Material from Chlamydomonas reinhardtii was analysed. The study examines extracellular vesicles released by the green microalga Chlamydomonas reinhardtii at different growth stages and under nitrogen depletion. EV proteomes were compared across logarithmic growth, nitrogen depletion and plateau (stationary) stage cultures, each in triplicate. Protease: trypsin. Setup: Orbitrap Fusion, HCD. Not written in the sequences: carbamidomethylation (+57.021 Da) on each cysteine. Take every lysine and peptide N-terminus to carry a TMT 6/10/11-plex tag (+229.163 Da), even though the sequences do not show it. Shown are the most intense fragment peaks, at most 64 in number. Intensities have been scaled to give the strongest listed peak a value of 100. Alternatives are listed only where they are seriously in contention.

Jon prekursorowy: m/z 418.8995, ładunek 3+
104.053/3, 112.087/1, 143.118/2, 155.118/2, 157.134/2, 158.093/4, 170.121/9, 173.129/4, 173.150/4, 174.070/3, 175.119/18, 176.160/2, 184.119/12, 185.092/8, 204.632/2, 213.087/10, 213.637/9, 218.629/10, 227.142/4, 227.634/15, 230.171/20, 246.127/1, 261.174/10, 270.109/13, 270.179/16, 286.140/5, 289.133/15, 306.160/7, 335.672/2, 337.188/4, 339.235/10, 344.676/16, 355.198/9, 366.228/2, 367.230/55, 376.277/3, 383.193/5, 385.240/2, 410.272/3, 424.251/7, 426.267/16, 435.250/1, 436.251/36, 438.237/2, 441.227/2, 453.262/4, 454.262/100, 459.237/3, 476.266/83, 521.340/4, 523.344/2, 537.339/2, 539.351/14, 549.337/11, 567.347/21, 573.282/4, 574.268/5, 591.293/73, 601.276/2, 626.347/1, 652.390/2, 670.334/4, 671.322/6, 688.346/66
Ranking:
  HSLPDGIMR	very strong
Elemental formula: C51[13C]4H92N15[15N]O15S; Calculated monoisotopic mass: 1253.6753 Da; Cleavages seen: 7 of 8; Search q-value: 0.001; Species: Chlamydomonas reinhardtii; Observed mass: 1253.677 Da; Order taken from the database: G6-I7
Peaks accounted for:
b2	454.262
y4	476.266
y5	591.293
y6	688.346
b1	367.230
b2-H2O	436.251
b3	567.347
whole tag	230.171
y1	175.119
y6^2	344.676
a2	426.267
y2-NH3	289.133
b2^2	227.634
a3	539.351
int PDG	270.109
b1^2	184.119
b3-H2O	549.337
int PD	213.087
a1	339.235
b2-H2O^2	218.629
int PD-CO	185.092
y2	306.160
y6-NH3	671.322
int LPDG	383.193
y5-NH3	574.268
int DGI	286.140
y5-H2O	573.282
y6-H2O	670.334
y1-NH3	158.093
y4-NH3	459.237
immonium M	104.053
y6-H2O^2	335.672
immonium R-NH3	112.087